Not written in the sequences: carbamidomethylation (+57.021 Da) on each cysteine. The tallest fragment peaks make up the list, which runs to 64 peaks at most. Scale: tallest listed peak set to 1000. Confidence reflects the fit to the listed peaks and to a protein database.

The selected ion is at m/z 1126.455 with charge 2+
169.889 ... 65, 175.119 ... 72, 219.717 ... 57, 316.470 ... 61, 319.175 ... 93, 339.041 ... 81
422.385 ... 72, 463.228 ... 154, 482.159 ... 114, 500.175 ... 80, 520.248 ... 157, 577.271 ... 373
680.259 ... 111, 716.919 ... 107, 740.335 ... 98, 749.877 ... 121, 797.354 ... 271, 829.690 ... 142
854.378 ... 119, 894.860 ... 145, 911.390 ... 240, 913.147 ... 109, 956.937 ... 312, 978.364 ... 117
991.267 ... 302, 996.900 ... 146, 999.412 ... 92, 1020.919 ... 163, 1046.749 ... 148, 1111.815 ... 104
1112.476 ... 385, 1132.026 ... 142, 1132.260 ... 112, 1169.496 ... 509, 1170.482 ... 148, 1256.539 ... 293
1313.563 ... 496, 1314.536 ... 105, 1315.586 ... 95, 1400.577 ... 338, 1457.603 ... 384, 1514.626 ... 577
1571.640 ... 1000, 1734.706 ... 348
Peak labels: 175.119 (y1) | 319.175 (y3) | 463.228 (y5) | 500.175 (b7-NH3) | 520.248 (y6) | 577.271 (y7) | 680.259 (b8) | 740.335 (y8) | 797.354 (y9) | 854.378 (y10) | 911.390 (y11) | 978.364 (b13-NH3) | 1112.476 (y14) | 1169.496 (y15) | 1256.539 (y16) | 1313.563 (y17) | 1400.577 (y18) | 1457.603 (y19) | 1514.626 (y20) | 1571.640 (y21) | 1734.706 (y22)
Ranking:
1. SGGSGGNYGGGSGSGGGSGGGYGGGSGSR isolated at M+1 (0.85)
2. something else (0.15)
Modifications: none | Bond coverage: 18 of 28 | Protein: Keratin, type I cytoskeletal 9 (KRT9, P35527) | Species: Homo sapiens | Observed mass: 2250.895 Da (M+1 peak)

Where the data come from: Species sampled: Homo sapiens. SILAC-labelled Huh-7 cells transfected with HBx or HBV replicon plasmids; exosomes isolated from culture supernatant; proteins analysed by LC-MS/MS on a Q Exactive. Sample details: strain: Huh-7; material: exosomes; method: SILAC, Q Exactive. Acquired with HCD fragmentation.